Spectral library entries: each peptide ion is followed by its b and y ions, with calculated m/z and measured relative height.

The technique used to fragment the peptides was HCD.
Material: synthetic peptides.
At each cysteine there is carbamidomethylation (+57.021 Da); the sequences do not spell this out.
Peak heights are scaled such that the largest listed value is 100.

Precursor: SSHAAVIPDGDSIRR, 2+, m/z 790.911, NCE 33
175.119 58 y1
312.130 48 b3
383.167 60 b4
444.304 2 y3
454.204 81 b5
458.236 3 y8^2
531.336 37 y4
553.273 100 b6
569.262 3 b12^2
599.831 4 y11^2
635.349 7 y12^2
666.357 54 b7
703.385 64 y6
703.879 20 y13^2
747.395 5 y14^2
818.411 2 y7
878.437 20 b9
915.464 37 y8
1028.548 12 y9
1050.485 6 b11
1127.617 7 y10
1198.654 7 y11
1269.691 4 y12
1406.702 7 b14

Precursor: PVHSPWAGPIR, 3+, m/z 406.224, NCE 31
175.119 20 y1
193.132 18 y3^2
197.128 4 b2
211.113 2 b4^2
221.642 7 y4^2
259.640 5 b5^2
288.203 11 y2
334.187 8 b3
352.679 17 b6^2
385.256 32 y3
388.198 5 b7^2
398.727 2 y7^2
421.219 17 b4
442.277 88 y4
513.314 100 y5
518.272 9 b5
699.394 12 y6
704.352 6 b6
796.446 3 y7

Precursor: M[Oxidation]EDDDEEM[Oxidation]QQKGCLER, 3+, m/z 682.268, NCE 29
175.119 16 y1
277.085 30 b2
392.112 6 b3
417.246 7 y3
577.276 9 y4
583.276 20 y9^2
634.298 48 y5
647.798 21 y10^2
712.319 27 y11^2
762.393 17 y6
769.832 30 y12^2
827.346 43 y13^2
884.859 100 y14^2
890.451 15 y7
949.381 24 y15^2
1018.510 6 y8

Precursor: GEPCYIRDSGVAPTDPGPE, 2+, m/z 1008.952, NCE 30
245.113 51 y2
284.124 1 b3
302.135 17 y3
399.187 100 y4
514.214 10 y5
607.218 1 b5
712.315 27 y7
783.352 14 y8
876.403 2 b7
991.430 3 b8
1078.462 1 b9
1135.484 1 b10
1234.552 12 b11
1297.602 1 y13
1305.589 26 b12
1503.690 3 b14
1618.717 18 b15

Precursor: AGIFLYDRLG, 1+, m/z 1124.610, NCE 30
242.150 21 b3
345.224 100 y3
389.218 27 b4
460.251 8 y4
502.302 22 b5
623.315 5 y5
665.366 6 b6
936.494 36 b8
1049.578 9 b9

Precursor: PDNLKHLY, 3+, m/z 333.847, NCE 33
182.081 100 y1
213.087 59 b2
295.165 15 y2
327.130 89 b3
337.205 2 y5^2
353.188 13 b6^2
394.227 4 y6^2
409.730 4 b7^2
432.224 26 y3
440.214 26 b4
451.740 4 y7^2
560.319 15 y4
568.309 9 b5
673.403 7 y5
705.368 2 b6